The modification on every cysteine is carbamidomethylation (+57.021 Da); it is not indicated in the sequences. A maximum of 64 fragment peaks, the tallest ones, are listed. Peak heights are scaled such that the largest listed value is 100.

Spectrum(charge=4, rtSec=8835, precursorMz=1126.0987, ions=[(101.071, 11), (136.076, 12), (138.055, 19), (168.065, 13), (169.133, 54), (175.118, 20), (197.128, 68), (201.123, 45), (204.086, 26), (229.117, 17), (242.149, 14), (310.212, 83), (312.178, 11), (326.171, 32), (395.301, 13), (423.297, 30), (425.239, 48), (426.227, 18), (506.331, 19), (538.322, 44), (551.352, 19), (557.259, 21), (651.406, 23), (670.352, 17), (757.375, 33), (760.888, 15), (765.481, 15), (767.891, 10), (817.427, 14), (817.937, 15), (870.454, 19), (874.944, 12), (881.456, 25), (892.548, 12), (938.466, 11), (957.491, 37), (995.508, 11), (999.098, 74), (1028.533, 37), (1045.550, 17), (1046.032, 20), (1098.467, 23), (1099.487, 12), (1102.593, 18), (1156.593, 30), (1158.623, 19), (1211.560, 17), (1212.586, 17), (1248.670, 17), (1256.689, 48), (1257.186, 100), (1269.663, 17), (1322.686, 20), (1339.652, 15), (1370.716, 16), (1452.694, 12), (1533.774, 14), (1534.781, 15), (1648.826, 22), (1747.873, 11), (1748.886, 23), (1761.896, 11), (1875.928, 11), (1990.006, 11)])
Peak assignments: y1 (175.118) | y2 (312.178) | y3 (426.227) | y4 (557.259) | y5 (670.352) | y6 (757.375) | y7 (870.454) | y8 (957.491) | y9 (1028.533) | y10 (1156.593) | y11 (1269.663) | y12 (1370.716) | y13 (1533.774) | y14 (1648.826) | y15 (1747.873) | y16 (1875.928) | y16++ (938.466) | y18++ (1045.550) | y20++ (1158.623) | y22++ (1256.689) | y31++ (1761.896) | b2 (229.117) | b3 (326.171) | b4 (425.239) | b5 (538.322) | b6 (651.406) | b8 (892.548) | b15++ (817.937) | b16 (1748.886) | b16++ (874.944) | b18 (1990.006) | b18++ (995.508) | b23++ (1257.186) | b23-NH3++ (1248.670) | a2 (201.123) | int PV-CO (169.133) | int PV (197.128) | int LQ (242.149) | int LPV (310.212) | int LPVL (423.297) | int PVLLQ (551.352) | immonium Q (101.071) | immonium Y (136.076) | y13 isotope (1534.781)
Assignment: DLPVLLQLSTSSHQDNLQPVLLTLQVDYTLQASLSLMNHR - 99%
Modified residues: none
Mass error: -0.7 ppm
Backbone bonds with an ion: 29 of 39
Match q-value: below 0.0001
Protein: Integrin alpha-3 (Itga3, Q62470)
Position in protein: 733-772
Organism: Mus musculus
Order not shown by the fragments: D1-L2, Q7-L8, T10-D15, L17-Q18, P19-V20

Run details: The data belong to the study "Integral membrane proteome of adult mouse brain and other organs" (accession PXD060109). Organism of origin: Mus musculus. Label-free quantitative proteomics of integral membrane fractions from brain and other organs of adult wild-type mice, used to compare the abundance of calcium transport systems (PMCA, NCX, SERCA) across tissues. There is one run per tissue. Conditions of this sample: genotype: wild type; material: intestine; extract: integral membrane fraction (carbonate-extracted); time: adult. Proteins were subjected to digestion with trypsin.